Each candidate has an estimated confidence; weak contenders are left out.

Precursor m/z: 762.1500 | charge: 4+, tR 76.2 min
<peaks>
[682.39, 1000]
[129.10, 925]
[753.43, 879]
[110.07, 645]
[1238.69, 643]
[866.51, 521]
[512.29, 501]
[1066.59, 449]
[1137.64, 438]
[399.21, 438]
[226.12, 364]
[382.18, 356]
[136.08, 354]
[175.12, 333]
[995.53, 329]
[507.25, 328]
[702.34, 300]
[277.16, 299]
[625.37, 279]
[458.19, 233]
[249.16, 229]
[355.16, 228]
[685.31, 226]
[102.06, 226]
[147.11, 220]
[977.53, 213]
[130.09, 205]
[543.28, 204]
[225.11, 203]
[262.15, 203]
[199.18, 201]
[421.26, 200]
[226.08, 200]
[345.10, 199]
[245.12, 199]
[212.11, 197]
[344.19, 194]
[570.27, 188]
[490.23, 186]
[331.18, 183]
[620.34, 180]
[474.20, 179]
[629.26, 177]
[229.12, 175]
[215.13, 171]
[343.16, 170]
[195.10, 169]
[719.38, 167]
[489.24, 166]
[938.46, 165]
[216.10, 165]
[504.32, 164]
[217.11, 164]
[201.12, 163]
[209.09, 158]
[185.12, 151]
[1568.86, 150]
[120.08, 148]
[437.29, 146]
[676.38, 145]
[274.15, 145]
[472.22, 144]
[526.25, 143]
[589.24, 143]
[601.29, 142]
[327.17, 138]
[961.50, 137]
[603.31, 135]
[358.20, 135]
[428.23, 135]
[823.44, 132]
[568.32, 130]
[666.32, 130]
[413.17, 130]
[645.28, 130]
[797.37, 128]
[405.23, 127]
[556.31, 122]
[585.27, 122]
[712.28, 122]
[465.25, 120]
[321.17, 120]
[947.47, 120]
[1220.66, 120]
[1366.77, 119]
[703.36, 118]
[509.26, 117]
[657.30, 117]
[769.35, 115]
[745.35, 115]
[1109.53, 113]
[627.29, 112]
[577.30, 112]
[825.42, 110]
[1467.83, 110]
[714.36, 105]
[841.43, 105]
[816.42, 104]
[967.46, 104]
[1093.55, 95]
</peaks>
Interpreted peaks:
175.12: y1 +R
262.15: y2 +S
399.21: y3 +H
512.29: y4 +I
625.37: y5 +L
682.39: y6 +G
753.43: y7 +A
866.51: y8 +L
1066.59: y10 +AE
1137.64: y11 +A
1238.69: y12 +T
1366.77: y13 +K
1467.83: y14 +T
1568.86: y15 +T
714.36: y20+++
216.10: b2 +TN
344.19: b3 +K
507.25: b4 +Y
620.34: b5 +L
603.31: b16+++
382.18: y3-NH3
1220.66: y12-H2O
327.17: b3-NH3
489.24: b4-H2O
490.23: b4-NH3
229.12: int. VE
249.16: int. YL-CO
277.16: int. YL
421.26: int. GLIH
102.06: Imm-E
110.07: Imm-H
136.08: Imm-Y
Matches: {"TNKYLVEGSENELTTKTAAELAGLIHSR": "high"}
Mods: none
Theoretical neutral mass: 3044.5778 Da
Precursor error: -2.3 ppm
Matched intensity: 47%
Bond coverage: 19 of 27
Species: Corynebacterium glutamicum
Observed mass: 3044.571 Da
Residues the ladder does not order: T1-N2, V6-G8, S9-L13, A19-E20

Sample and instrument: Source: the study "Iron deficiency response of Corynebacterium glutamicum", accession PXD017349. Species sampled: Corynebacterium glutamicum ATCC 13032. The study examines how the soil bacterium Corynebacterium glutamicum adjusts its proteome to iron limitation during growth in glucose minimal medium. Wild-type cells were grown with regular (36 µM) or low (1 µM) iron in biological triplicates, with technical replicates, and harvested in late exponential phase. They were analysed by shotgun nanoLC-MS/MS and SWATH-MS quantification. Conditions of this sample: strain: ATCC 13032; genotype: wild type; material: cells; medium: glucose minimal medium; time: late exponential phase; treatment: regular iron; dose: 36 µM iron. Digest: trypsin. Source instrument: TripleTOF 6600.